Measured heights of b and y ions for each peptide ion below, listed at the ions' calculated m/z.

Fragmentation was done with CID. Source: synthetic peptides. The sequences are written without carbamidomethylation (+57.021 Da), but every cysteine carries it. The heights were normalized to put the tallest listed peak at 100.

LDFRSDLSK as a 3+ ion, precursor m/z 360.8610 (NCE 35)
229.1183,17.0 <b2>
310.1635,2.0 <b5(2+)>
347.2289,4.0 <y3>
353.1981,3.0 <y6(2+)>
367.6770,2.0 <b6(2+)>
426.7323,100.0 <y7(2+)>
484.2458,99.0 <y8(2+)>

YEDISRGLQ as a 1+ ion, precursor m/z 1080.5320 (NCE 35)
408.1401,7.0 <b3>
473.2831,3.0 <y4>
521.2242,2.0 <b4>
560.3151,5.0 <y5>
608.2562,2.0 <b5>
673.3992,100.0 <y6>
764.3574,23.0 <b6>
788.4261,42.0 <y7>
821.3788,8.0 <b7>
917.4687,11.0 <y8>
934.4629,39.0 <b8>

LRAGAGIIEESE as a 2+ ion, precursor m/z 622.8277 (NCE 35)
235.0925,26.0 <y2>
270.1924,6.0 <b2>
341.2296,2.0 <b3>
364.1351,9.0 <y3>
376.7425,2.0 <b8(2+)>
398.2510,3.0 <b4>
441.2638,7.0 <b9(2+)>
469.2881,10.0 <b5>
493.1776,27.0 <y4>
505.7851,14.0 <b10(2+)>
526.3096,10.0 <b6>
549.3011,62.0 <b11(2+)>
566.2856,4.0 <y11(2+)>
606.2617,25.0 <y5>
639.3937,72.0 <b7>
719.3458,2.0 <y6>
752.4777,100.0 <b8>
776.3672,4.0 <y7>
847.4044,2.0 <y8>
881.5203,51.0 <b9>
904.4258,3.0 <y9>
975.4630,13.0 <y10>
1010.5629,61.0 <b10>
1097.5950,13.0 <b11>

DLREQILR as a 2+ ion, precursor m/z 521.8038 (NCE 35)
175.1190,3.0 <y1>
407.7483,2.0 <y6(2+)>
464.2903,100.0 <y7(2+)>
529.3456,2.0 <y4>
642.3206,1.0 <b5>
658.3882,5.0 <y5>
755.4046,3.0 <b6>
868.4887,4.0 <b7>

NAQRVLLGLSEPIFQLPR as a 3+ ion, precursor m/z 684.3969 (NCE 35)
272.1717,13.0 <y2>
314.1459,2.0 <b3>
330.6950,2.0 <y5(2+)>
341.7034,2.0 <b6(2+)>
385.2558,13.0 <y3>
387.2371,3.0 <y6(2+)>
398.2454,3.0 <b7(2+)>
426.7561,7.0 <b8(2+)>
435.7634,75.0 <y7(2+)>
470.2470,6.0 <b4>
483.2982,73.0 <b9(2+)>
500.2847,8.0 <y8(2+)>
513.3143,12.0 <y4>
526.8142,11.0 <b10(2+)>
543.8007,4.0 <y9(2+)>
569.3154,4.0 <b5>
591.3355,40.0 <b11(2+)>
600.3428,4.0 <y10(2+)>
628.8535,11.0 <y11(2+)>
639.8619,5.0 <b12(2+)>
660.3828,24.0 <y5>
696.4039,4.0 <b13(2+)>
741.9376,1.0 <y13(2+)>
769.9381,9.0 <b14(2+)>
773.4669,5.0 <y6>
791.4718,1.0 <y14(2+)>
795.4835,21.0 <b7>
833.9674,9.0 <b15(2+)>
852.5050,9.0 <b8>
869.5223,1.0 <y15(2+)>
870.5196,100.0 <y7>
890.5094,40.0 <b16(2+)>
933.5516,5.0 <y16(2+)>
939.0358,3.0 <b17(2+)>
965.5891,15.0 <b9>
999.5622,10.0 <y8>
1052.6211,5.0 <b10>
1086.5942,10.0 <y9>
1181.6637,24.0 <b11>
1256.6997,1.0 <y11>